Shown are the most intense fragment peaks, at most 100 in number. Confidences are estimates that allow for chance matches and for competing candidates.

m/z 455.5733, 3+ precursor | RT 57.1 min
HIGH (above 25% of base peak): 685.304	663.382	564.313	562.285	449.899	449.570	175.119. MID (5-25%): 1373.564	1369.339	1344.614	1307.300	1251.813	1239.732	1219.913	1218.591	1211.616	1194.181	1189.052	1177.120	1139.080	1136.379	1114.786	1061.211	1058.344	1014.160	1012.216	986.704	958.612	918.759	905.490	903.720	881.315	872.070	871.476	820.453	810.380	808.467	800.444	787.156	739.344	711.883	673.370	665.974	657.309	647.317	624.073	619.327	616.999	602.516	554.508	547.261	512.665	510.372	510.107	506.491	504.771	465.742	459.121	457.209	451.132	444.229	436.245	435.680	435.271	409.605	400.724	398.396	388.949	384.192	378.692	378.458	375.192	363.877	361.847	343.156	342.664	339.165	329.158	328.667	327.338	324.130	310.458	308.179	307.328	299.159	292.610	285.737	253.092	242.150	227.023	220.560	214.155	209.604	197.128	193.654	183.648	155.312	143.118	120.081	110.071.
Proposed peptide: QLDHAHVEFLR
ID confidence: 0.99
PTMs: none
Calculated monoisotopic mass: 1363.6997 Da
Precursor mass error: -1.2 ppm
Intensity explained: 44%
Cleavages seen: 8 of 10
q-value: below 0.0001
Protein match: Phospho-2-dehydro-3-deoxyheptonate aldolase (CHLRE_17g726750v5, A8J6Q7)
Observed mass: 1363.698 Da
Annotated peaks:
  110.071 imm(H)
  120.081 imm(F)
  175.119 y1
  214.155 a2
  242.150 b2
  253.092 int(DH)
  324.130 int(DHA)
  339.165 b3-H2O
  342.664 b6-H2O++
  343.156 b6-NH3++
  375.192 y9+++
  400.724 y6++
  435.271 y3
  436.245 y7++
  449.570 precursor-H2O+++
  449.899 precursor-NH3+++
  457.209 b8-NH3++
  504.771 y8++
  547.261 b5-H2O
  562.285 y9++
  564.313 y4
  663.382 y5
  685.304 b6-NH3
  800.444 y6
  871.476 y7

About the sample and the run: Species sampled: Chlamydomonas reinhardtii. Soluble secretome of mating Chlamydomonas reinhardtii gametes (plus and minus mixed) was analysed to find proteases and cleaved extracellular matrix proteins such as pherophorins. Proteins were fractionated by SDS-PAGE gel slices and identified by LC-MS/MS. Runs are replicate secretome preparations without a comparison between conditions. The sample: material: soluble secretome of mating gametes; extract: SDS-PAGE gel slice, tryptic digest. The peptides result from digestion with trypsin. Data were collected on Orbitrap Fusion.